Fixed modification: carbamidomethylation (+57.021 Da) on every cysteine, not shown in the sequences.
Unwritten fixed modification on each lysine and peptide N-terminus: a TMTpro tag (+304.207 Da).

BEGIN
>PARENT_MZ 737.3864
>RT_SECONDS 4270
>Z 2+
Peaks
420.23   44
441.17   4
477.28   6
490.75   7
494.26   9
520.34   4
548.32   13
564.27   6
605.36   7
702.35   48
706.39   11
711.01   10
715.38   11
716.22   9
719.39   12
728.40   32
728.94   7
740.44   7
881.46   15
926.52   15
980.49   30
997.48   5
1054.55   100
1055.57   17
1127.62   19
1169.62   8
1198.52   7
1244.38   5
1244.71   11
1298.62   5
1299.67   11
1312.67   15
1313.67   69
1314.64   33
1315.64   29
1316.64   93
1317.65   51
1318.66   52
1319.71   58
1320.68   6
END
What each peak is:
  494.26 y4
  740.44 y6
  926.52 y8
  997.48 y9
  1054.55 y10
  420.23 b1
  548.32 b3
  605.36 b4
  881.46 b6
  980.49 b7
  1127.62 b8
  1198.52 b9
  1299.67 b10
  520.34 a3
  706.39 a5
  728.40 parent-H2O^2+
  1055.57 y10 M+1
Candidates:
- DGAGEFVFATR: 99%
Modified residues: only the fixed ones
Calculated mass: 1472.7584 Da
Precursor mass error: -0.1 ppm
Intensity explained: 38%
Cleavages seen: 10 of 10
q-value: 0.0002
Protein's organism: Streptomyces formicae
Neutral mass: 1472.758 Da
Residues the ladder does not order: none

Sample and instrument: organism=Streptomyces formicae. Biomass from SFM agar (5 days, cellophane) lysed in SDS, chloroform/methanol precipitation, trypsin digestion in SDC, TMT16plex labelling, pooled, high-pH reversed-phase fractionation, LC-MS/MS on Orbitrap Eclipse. Enzyme: trypsin. These are CID spectra acquired on Orbitrap Eclipse. Low-resolution MS/MS; allow 0.5 m/z on fragment masses.